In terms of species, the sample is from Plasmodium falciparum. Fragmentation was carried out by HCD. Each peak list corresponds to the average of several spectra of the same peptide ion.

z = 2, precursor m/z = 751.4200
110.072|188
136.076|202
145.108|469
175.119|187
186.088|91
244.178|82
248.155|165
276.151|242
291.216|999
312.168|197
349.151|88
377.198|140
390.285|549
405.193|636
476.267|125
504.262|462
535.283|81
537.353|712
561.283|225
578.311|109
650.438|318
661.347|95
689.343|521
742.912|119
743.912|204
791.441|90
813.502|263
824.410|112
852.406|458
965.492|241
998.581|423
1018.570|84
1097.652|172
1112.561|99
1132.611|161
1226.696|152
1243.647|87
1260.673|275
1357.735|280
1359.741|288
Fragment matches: 291.22 -> y1 +K(itraq4), 390.29 -> y2 +V, 537.35 -> y3 +F, 650.44 -> y4 +I, 813.50 -> y5 +Y, 998.58 -> y7 +GQ, 1097.65 -> y8 +V, 1226.70 -> y9 +E, 276.15 -> b1 +(itraq4)-M, 405.19 -> b2 +E, 504.26 -> b3 +V, 561.28 -> b4 +G, 689.34 -> b5 +Q, 852.41 -> b6 +Y, 965.49 -> b7 +I, 1112.56 -> b8 +F, 248.16 -> a1, 377.20 -> a2, 476.27 -> a3, 661.35 -> a5, 824.41 -> a6, 742.91 -> precursor-NH3++, 186.09 -> int(GQ), 349.15 -> int(GQY), 136.08 -> Y immonium, 145.11 -> intact tag
Call: (itraq4)-MEVGQYIFVK(itraq4) (prob. 99%)
PTMs: an iTRAQ 4-plex tag on the N-terminus and an iTRAQ 4-plex tag on K10
Intensity explained: 78%
Bond coverage: 9 of 9